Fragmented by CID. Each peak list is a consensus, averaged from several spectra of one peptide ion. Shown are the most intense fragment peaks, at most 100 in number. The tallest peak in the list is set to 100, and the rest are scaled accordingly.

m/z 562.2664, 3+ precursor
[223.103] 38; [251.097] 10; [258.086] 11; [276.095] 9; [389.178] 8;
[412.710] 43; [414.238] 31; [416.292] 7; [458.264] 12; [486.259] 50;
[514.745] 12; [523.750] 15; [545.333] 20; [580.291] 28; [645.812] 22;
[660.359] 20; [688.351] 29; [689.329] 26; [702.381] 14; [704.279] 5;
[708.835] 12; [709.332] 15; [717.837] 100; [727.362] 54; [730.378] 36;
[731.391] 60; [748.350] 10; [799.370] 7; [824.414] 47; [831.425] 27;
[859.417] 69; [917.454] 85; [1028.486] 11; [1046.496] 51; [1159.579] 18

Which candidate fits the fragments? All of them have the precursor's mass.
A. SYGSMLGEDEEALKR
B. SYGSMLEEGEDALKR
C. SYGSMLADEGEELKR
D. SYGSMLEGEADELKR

Option D. The counts of b and y ions that match are 10 for A, 12 for B, 12 for C and 14 for D.

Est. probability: 99%
Peaks accounted for:
ion	m/z
a2	223.10
b2	251.10
internal GSM-H2O	258.09
internal GSM	276.10
internal GSML	389.18
y3	416.29
y9-H2O^2+	514.75
y9^2+	523.75
y4	545.33
y10^2+	580.29
y11^2+	645.81
y5	660.36
y12^2+	689.33
y13-H2O^2+	708.84
y13-NH3^2+	709.33
y13^2+	717.84
y6	731.39
y14^2+	799.37
y8	917.45
y9-H2O	1028.49
y9	1046.50
y10	1159.58